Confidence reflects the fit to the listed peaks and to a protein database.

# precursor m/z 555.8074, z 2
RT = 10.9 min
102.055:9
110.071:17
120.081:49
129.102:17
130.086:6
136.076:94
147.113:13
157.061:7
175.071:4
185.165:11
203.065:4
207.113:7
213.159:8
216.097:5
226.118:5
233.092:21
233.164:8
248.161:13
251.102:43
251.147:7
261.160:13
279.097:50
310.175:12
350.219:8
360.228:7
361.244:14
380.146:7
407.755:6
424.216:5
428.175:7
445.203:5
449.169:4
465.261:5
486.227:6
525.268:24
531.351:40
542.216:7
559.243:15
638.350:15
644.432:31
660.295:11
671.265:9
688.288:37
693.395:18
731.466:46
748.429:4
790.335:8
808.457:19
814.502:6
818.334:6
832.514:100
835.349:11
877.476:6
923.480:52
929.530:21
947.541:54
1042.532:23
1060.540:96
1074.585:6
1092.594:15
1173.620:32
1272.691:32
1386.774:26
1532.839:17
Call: YDTSLGLLTK
Certainty: 99%
PTMs: none
Elemental formula: C50H83N11O17
Bond coverage: 8 of 9
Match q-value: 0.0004
Precursor neutral mass: 1109.600 Da
Order taken from the database: G6-L7
Fragment assignments:
- 147.113: y1
- 248.161: y2
- 361.244: y3
- 531.351: y5
- 644.432: y6
- 731.466: y7
- 832.514: y8
- 947.541: y9
- 279.097: b2
- 380.146: b3
- 129.102: y1-H2O
- 130.086: y1-NH3
- 814.502: y8-H2O
- 407.755: y8-H2O++
- 929.530: y9-H2O
- 449.169: b4-H2O
- 251.102: a2
- 136.076: imm(Y)

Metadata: Digestion protease: trypsin. The instrument used was Orbitrap Fusion Lumos.